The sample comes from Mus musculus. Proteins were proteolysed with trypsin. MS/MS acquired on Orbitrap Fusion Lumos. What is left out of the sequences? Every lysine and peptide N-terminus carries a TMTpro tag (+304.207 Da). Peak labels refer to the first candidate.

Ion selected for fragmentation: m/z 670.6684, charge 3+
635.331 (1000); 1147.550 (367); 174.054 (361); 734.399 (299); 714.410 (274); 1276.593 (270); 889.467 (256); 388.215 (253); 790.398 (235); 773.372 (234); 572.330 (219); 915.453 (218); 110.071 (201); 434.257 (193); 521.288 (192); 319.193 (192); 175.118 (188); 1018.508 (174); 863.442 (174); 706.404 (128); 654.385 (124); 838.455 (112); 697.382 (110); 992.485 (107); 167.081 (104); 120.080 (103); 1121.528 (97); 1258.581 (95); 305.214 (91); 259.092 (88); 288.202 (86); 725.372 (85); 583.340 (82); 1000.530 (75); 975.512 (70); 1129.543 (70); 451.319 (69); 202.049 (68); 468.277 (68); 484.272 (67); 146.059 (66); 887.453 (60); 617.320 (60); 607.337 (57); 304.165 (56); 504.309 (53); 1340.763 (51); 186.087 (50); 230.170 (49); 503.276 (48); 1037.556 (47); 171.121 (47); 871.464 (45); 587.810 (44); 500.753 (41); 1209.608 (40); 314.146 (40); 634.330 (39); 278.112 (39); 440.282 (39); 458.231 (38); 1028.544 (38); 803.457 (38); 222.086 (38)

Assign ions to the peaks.
110.071 immonium H | 120.080 immonium F | 175.118 y1 | 259.092 int EE | 288.202 y2 | 305.214 tag ion | 434.257 b1 | 500.753 y7-H2O++ | 503.276 b2-H2O | 521.288 b2 | 572.330 y4 | 607.337 a3 | 617.320 b3-H2O | 635.331 b3 | 706.404 a4 | 734.399 b4 | 773.372 y5-NH3 | 790.398 y5 | 863.442 b5 | 889.467 y6 | 992.485 b6 | 1018.508 y7 | 1121.528 b7 | 1129.543 y8-H2O | 1147.550 y8 | 1258.581 y9-H2O | 1276.593 y9

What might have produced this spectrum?
ESNVEEEVW(diox)HFLR - strong

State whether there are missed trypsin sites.
Missed cleavages: none.

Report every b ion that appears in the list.
b1, b2, b3, b4, b5, b6 and b7.

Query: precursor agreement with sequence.
m/z (calc) = 670.6678; error = +0.9 ppm.

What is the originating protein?
Inorganic pyrophosphatase 2, mitochondrial (Ppa2, Q91VM9), residues 317 to 329.